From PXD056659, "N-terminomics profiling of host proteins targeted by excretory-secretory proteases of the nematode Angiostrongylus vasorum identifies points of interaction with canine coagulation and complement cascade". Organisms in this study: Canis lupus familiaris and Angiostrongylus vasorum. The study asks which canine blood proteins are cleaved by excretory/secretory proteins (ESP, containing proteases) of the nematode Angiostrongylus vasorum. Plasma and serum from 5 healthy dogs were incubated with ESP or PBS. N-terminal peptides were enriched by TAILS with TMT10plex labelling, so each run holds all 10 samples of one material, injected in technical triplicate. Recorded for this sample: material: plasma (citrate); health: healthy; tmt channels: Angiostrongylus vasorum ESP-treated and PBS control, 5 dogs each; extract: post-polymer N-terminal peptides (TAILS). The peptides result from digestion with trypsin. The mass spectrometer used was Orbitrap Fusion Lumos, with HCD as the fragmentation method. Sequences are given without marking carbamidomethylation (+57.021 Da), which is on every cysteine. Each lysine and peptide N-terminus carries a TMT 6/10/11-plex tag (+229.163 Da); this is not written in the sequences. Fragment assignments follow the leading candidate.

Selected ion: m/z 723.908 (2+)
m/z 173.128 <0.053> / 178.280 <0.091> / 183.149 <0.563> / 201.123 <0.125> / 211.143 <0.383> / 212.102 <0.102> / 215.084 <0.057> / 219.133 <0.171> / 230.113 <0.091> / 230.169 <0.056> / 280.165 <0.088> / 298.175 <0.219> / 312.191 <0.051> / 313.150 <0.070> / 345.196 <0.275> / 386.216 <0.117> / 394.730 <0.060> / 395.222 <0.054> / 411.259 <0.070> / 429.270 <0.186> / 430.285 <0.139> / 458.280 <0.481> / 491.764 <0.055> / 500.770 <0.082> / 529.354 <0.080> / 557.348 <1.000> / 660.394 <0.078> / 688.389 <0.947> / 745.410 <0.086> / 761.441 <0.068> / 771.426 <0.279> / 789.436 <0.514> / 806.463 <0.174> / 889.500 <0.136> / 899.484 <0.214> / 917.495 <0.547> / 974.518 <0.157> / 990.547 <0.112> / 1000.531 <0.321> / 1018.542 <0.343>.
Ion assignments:
- y2, 219.13
- y4, 429.27
- b1, 345.20
- b2, 458.28
- b3, 557.35
- b4, 688.39
- b5, 789.44
- b6, 917.50
- b7, 1018.54
- y2-H2O, 201.12
- y4-H2O, 411.26
- b5-H2O, 771.43
- b6-H2O, 899.48
- b7-H2O, 1000.53
- a2, 430.29
- a3, 529.35
- a4, 660.39
- a5, 761.44
- a6, 889.50
- a7, 990.55
- internal-PL-CO, 183.15
- internal-PL, 211.14
- internal-TQ-H2O, 212.10
- internal-TQ, 230.11
- internal-PLS-H2O, 280.17
- internal-PLS, 298.18
- internal-TPL, 312.19
- whole tag, 230.17
First choice: DIVMTQTPLSL
Assignment confidence: 0.99
Lower-ranked matches: none in contention
Modified residues: only the fixed ones | Molecular formula: C61[13C]4H112N13[15N]O20S | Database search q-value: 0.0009 | Observed mass: 1445.801 Da | Specificity: one end was not made by the enzyme